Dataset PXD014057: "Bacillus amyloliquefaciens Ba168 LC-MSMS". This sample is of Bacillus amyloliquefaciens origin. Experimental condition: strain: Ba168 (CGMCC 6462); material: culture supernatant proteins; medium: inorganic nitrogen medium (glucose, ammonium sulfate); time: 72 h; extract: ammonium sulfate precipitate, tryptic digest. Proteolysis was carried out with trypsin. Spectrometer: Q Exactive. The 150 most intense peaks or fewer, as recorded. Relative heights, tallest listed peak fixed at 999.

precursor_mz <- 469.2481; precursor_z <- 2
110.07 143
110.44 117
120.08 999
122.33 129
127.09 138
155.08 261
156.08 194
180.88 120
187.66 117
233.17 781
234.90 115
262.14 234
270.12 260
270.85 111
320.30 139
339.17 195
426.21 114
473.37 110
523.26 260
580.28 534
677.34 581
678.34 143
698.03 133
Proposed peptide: FIPGPGVGGH
Probability correct: 0.99
Alternative assignments: n/a
Elemental formula: C44H64N12O11
Calculated mass: 936.4818 Da
Mass error: -0.1 ppm
Intensity explained: 82%
Backbone bonds with an ion: 6 of 9
Taxon: Bacillus amyloliquefaciens
Peptide ends: one end was not made by the enzyme
Ions assigned: 120.08 (imm(F)) | 233.17 (a2) | 677.34 (y8) | 580.28 (y7) | 155.08 (PG internal) | 523.26 (y6) | 270.12 (y3) | 262.14 (y6++) | 339.17 (y8++) | 156.08 (y1) | 678.34 (y8 isotope) | 110.07 (imm(H)) | 127.09 (PG-CO internal) | 426.21 (y5)